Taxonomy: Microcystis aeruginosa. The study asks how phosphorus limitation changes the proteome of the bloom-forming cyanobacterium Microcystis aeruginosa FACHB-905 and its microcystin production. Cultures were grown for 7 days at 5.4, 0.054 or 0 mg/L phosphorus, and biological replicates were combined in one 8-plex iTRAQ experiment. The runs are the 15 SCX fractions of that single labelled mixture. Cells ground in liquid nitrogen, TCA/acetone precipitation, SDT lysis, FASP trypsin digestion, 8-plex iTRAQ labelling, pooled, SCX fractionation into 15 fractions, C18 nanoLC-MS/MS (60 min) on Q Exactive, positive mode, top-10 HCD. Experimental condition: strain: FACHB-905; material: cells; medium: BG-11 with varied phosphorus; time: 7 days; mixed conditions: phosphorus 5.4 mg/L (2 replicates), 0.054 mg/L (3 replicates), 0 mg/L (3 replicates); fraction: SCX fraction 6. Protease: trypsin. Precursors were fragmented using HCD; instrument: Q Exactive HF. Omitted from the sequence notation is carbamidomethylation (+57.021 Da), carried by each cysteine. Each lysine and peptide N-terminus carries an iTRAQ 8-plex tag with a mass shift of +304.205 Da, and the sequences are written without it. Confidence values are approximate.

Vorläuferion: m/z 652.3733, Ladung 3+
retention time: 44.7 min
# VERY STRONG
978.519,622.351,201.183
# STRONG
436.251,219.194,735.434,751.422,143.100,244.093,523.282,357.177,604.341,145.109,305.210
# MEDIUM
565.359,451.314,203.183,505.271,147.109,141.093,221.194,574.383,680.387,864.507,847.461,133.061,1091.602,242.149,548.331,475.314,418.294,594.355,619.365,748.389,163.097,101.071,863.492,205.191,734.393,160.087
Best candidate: MSVLQDLIADKN
Confidence: 0.99
Chemical formula: C71[13C]14H147N21[15N]2O26S; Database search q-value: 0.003; Protein: Photosystem II extrinsic protein (psbQ, B0JWU3); Position in protein: 55-66; Neutral mass: 1954.098 Da; Specificity: one end was not made by the enzyme; Order not fixed by the main ion series: none
Peak assignments: immonium Q at 101.07; y1 at 133.06; int LQ at 242.15; int QD at 244.09; whole tag at 305.21; int LQD at 357.18; b1 at 436.25; b2-H2O at 505.27; b2 at 523.28; y2-NH3 at 548.33; y2 at 565.36; a3 at 594.36; b3-H2O at 604.34; int ADK at 619.37; b3 at 622.35; y3 at 680.39; y4-NH3 at 734.39; b4 at 735.43; y4 at 751.42; b5 at 863.49; y5 at 864.51; b6 at 978.52; b7 at 1091.60